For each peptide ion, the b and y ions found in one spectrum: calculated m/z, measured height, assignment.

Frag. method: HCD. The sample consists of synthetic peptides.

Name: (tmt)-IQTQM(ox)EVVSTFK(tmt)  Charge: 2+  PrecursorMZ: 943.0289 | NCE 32
711.424 [100] y4
343.254 [97] b1
376.276 [82] y1
471.313 [74] b2
810.492 [64] y5
700.419 [49] b4
523.344 [47] y2
624.392 [40] y3
572.361 [36] b3
909.561 [36] y6
1038.603 [29] y7
976.497 [21] b6
1075.566 [21] b7
1174.634 [19] b8
1542.803 [9] y11
847.455 [8] b5
1414.745 [8] y10
1185.639 [7] y8
1261.666 [7] b9
1313.697 [5] y9
1362.714 [3] b10
1509.782 [3] b11

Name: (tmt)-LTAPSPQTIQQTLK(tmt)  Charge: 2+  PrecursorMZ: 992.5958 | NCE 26
515.339 [100] b3
1469.853 [36] y11
343.254 [34] b1
376.276 [31] y1
444.302 [31] b2
699.424 [26] b5
735.430 [20] y11²⁺
846.525 [16] y5
590.407 [13] y3
1285.768 [13] y9
489.360 [11] y2
643.388 [10] y9²⁺
718.466 [10] y4
770.948 [9] y12²⁺
1641.937 [9] y13
821.472 [8] y13²⁺
1138.667 [8] b9
1540.890 [7] y12
924.535 [6] b7
959.609 [5] y6
1060.656 [5] y7
1608.916 [5] b13
1025.583 [4] b8
1266.725 [4] b10
612.392 [3] b4
1394.784 [3] b11
1495.832 [3] b12
1372.800 [2] y10

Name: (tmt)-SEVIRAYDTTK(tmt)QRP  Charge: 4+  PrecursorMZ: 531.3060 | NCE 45
582.317 [100] b8²⁺
446.245 [87] b2
545.313 [79] b3
480.295 [63] y6²⁺
654.859 [28] y9²⁺
116.071 [26] y1
407.753 [21] b5²⁺
619.341 [17] y8²⁺
658.397 [17] b4
537.809 [13] y7²⁺
317.202 [12] b1
574.998 [12] b11³⁺
253.168 [10] y4³⁺
443.271 [9] b6²⁺
524.803 [9] b7²⁺
617.684 [9] b12³⁺
429.772 [8] y5²⁺
272.172 [7] y2
559.660 [7] y12³⁺
632.840 [7] b9²⁺
400.230 [6] y3
683.364 [6] b10²⁺
602.674 [4] y13³⁺

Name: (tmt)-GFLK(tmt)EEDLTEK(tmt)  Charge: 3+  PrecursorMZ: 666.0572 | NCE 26
639.361 [100] b7²⁺
719.450 [41] y4
581.847 [18] b6²⁺
517.326 [14] b5²⁺
810.948 [12] b10²⁺
376.276 [10] y1
606.366 [10] y3
695.903 [10] b8²⁺
834.477 [8] y5
746.427 [7] b9²⁺
452.805 [6] b4²⁺
505.318 [6] y2
781.956 [6] y9²⁺
963.520 [6] y6
725.414 [5] y8²⁺
855.490 [5] y10²⁺
434.260 [3] b2
547.344 [3] b3
287.192 [2] b1
1033.645 [2] b5
1092.562 [2] y7
1277.714 [1] b7

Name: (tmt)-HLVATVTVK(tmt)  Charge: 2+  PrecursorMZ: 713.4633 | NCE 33
367.229 [100] b1
480.313 [85] b2
579.382 [75] b3
847.545 [73] y6
376.276 [64] y1
946.613 [60] y7
576.392 [53] y3
1059.698 [52] y8
650.419 [41] b4
776.508 [41] y5
675.460 [24] y4
475.344 [22] y2
751.466 [21] b5
850.535 [16] b6
951.582 [10] b7
1050.651 [4] b8

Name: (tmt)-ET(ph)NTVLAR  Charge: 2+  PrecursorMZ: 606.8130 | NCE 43
175.119 [100] y1
673.399 [17] y6
246.156 [13] y2
458.309 [9] y4
559.356 [7] y5
755.317 [4] b4
540.227 [3] b2
654.270 [2] b3

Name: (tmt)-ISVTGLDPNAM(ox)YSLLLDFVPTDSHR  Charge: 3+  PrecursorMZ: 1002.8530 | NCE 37
915.535 [100] b7
712.337 [49] y6
399.210 [38] y3
800.508 [24] b6
175.119 [21] y1
958.474 [19] y8
1073.501 [16] y9
1186.585 [15] y10
687.424 [14] b5
811.406 [12] y7
343.254 [10] b1
630.402 [10] b4
430.286 [9] b2
529.355 [9] b3
1126.631 [8] b9
1197.668 [8] b10
1299.669 [8] y11
312.178 [4] y2
1412.753 [4] y12
1499.785 [3] y13

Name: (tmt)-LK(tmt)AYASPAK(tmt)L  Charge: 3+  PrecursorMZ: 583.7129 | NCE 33
546.845 [100] b6²⁺
503.328 [70] b5²⁺
467.810 [63] b4²⁺
657.450 [54] y4
386.278 [24] b3²⁺
744.482 [23] y5
329.228 [20] y4²⁺
815.519 [18] y6
350.760 [16] b2²⁺
489.360 [14] y2
703.942 [14] y9²⁺
560.397 [11] y3
343.254 [9] b1
1092.682 [7] b6
630.889 [6] b8²⁺
372.744 [4] y5²⁺
978.582 [4] y7
1005.650 [4] b5
1049.619 [4] y8
934.613 [3] b4
595.371 [2] b7²⁺
771.549 [2] b3

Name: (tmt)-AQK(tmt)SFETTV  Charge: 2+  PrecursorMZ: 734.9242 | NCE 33
575.337 [100] b6²⁺
625.861 [81] b7²⁺
676.385 [72] b8²⁺
510.816 [21] b5²⁺
301.207 [15] b1
437.282 [11] b4²⁺
429.266 [8] b2
219.134 [7] y2
1168.641 [5] y8
1040.583 [4] y7
786.524 [3] b3
1149.667 [3] b6
320.182 [2] y3
873.556 [2] b4